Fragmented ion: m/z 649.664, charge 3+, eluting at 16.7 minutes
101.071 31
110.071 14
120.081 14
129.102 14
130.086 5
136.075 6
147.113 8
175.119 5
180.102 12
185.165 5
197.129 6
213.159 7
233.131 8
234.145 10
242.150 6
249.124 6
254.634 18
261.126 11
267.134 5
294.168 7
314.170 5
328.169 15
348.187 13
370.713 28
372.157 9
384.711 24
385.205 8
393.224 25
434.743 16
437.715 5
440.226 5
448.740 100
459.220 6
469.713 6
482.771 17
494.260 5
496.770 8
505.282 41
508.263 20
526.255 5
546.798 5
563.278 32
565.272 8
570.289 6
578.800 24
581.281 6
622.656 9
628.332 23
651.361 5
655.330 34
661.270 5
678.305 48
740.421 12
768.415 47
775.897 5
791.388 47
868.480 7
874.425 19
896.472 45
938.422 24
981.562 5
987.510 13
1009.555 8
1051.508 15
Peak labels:
mz,ion
147.113,y1 +K
234.145,y2 +S
348.187,y3 +N
563.278,y5 +SQ
678.305,y6 +D
791.388,y7 +I
938.422,y8 +M(+15.99)
469.713,y8++
1051.508,y9 +L
526.255,y9++
294.168,b2 +HR
508.263,b4 +VD
254.634,b4++
655.330,b5 +F
328.169,b5++
768.415,b6 +L
384.711,b6++
896.472,b7 +Q
448.740,b7++
1009.555,b8 +L
505.282,b8++
578.800,b9++ +M(+15.99)
129.102,y1-H2O
130.086,y1-NH3
459.220,y4-NH3
874.425,y8-CH4SO
437.715,y8-CH4SO++
987.510,y9-CH4SO
494.260,y9-CH4SO++
581.281,y10-H2O++
440.226,b7-NH3++
496.770,b8-NH3++
570.289,b9-NH3++
740.421,a6
868.480,a7
981.562,a8
628.332,precursor-CH4SO+++
233.131,LM(+15.99)-CO internal
242.150,LQ internal
261.126,LM(+15.99) internal
101.071,immonium Q
110.071,immonium H
120.081,immonium F
Plausible peptides: {"HRVDFLQLM(+15.99)IDSQNSK": "very strong"}
Calculated monoisotopic mass: 1945.9680 Da
Share of listed intensity explained: 81%
Bonds covered: 12 of 15
Precursor neutral mass: 1945.970 Da

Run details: Sample from Homo sapiens. Enzymatic digestion was performed using trypsin. Fragmentation method: HCD.